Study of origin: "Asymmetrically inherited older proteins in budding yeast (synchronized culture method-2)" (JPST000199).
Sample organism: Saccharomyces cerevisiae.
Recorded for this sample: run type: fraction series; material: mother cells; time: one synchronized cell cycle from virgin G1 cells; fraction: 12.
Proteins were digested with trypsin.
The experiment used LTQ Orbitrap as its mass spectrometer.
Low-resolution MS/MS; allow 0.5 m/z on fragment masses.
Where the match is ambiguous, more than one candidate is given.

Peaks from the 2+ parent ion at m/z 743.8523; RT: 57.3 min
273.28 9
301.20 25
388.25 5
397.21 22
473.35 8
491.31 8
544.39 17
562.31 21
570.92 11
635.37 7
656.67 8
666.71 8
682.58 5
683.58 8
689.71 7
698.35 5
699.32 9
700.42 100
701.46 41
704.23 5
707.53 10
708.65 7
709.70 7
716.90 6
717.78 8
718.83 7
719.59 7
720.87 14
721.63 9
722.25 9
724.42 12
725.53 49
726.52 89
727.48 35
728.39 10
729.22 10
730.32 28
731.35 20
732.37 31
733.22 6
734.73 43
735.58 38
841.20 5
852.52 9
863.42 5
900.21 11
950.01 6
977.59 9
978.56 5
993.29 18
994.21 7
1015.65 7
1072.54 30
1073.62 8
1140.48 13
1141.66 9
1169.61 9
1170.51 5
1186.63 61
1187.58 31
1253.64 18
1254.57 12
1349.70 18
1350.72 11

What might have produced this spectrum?
- HYNGYDINYISK (prob. 99%)

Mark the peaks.
y10 1186.63
precursor-H2O^2+ 734.73
y10 isotope 1187.58
b6-H2O 732.37
y9 1072.54
b2 301.20
b3-H2O 397.21
b10 1253.64
y11 1349.70
b9 1140.48
b10 isotope 1254.57
y11 isotope 1350.72
b9^2+ 570.92
a2 273.28
y7 852.52
b8 977.59
b9 isotope 1141.66
y10-NH3 1169.61
y9 isotope 1073.62
y8 1015.65
b5 635.37
b7 863.42
b8 isotope 978.56
y10-NH3 isotope 1170.51

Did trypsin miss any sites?
Zero missed sites.

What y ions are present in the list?
y7, y8, y9, y10 and y11.

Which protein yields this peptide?
SWI/SNF chromatin-remodeling complex subunit SWI1 (SWI1, P09547), residues 673 to 684.

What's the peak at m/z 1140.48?
mz=1140.48; ion=b9; description=the first 9 residues (HYNGYDINY), charge 1+